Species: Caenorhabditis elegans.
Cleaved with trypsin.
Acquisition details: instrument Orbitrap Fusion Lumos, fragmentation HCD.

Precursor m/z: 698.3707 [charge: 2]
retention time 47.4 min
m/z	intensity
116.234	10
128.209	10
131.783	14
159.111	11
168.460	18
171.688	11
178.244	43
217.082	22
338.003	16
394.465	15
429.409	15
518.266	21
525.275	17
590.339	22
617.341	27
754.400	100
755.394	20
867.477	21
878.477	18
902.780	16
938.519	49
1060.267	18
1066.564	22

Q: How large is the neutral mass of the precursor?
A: With 1.00728 as the proton mass, (m/z − 1.00728) × 2 = 1394.727 Da.

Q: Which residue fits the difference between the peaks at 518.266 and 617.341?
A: Spacing 99.075 -> valine (V), residue mass 99.068.

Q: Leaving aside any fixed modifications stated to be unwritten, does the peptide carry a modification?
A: No, there is none to report.

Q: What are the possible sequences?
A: SEIQAIHVTNQR (99%)

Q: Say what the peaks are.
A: {"518.266": "y4", "617.341": "y5", "754.400": "y6", "867.477": "y7", "938.519": "y8", "1066.564": "y9", "590.339": "y10(2+)", "217.082": "b2", "878.477": "b8", "525.275": "y9-NH3(2+)"}